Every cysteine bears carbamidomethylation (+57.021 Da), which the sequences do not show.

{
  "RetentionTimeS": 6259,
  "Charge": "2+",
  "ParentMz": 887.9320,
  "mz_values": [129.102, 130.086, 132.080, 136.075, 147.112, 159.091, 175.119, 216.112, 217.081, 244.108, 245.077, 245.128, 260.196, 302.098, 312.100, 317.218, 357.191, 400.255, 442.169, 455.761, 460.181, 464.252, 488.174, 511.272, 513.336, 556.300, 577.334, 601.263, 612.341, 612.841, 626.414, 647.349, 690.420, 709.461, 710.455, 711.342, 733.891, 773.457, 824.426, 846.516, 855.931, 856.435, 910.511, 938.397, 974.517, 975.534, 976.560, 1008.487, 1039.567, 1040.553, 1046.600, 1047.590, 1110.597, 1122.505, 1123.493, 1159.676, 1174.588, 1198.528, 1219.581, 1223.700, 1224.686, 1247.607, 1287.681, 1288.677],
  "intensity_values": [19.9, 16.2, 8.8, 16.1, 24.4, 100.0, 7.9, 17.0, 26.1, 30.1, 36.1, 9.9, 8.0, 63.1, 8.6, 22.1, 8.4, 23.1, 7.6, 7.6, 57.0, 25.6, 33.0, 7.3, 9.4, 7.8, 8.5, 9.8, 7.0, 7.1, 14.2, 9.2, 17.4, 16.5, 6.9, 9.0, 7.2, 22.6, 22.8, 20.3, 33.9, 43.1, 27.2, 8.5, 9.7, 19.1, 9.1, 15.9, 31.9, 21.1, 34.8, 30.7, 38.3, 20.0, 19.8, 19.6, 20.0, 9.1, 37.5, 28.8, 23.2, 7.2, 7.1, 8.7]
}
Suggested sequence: DEGWLAEHM[Oxidation]LIM[Oxidation]GLK [near certain, 99%]
Chemical formula: C78H123N19O24S2
Mass error: +3.6 ppm
Bonds covered: 12 of 14
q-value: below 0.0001
From protein: phosphoenolpyruvate carboxykinase (GTP) (MEDL_62370, A0A8S3UYT5)
Organism: Mytilus edulis
Observed mass: 1773.849 Da
Ions assigned: 147.112 y1; 260.196 y2; 317.218 y3; 464.252 y4; 577.334 y5; 690.420 y6; 974.517 y8; 1174.588 y10; 1287.681 y11; 245.077 b2; 302.098 b3; 488.174 b4; 601.263 b5; 938.397 b8; 1198.528 b10; 129.102 y1-18; 130.086 y1-17; 400.255 y4-64; 513.336 y5-64; 773.457 y7-64; 910.511 y8-64; 1110.597 y10-64; 1247.607 b11-64; 217.081 a2; 460.181 a4; 855.931 precursor-64^2; 357.191 internal GWL; 159.091 W immonium; 856.435 precursor-64^2 iso1; 1288.677 y11 iso1

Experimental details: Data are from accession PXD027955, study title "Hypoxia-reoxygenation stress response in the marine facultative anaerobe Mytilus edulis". The origin of the sample is Mytilus edulis. Conditions of this sample: material: digestive gland mitochondria; extract: phosphoprotein enrichment; treatment: normoxic control. The sample was digested using trypsin. Mass spectrometer: Q Exactive.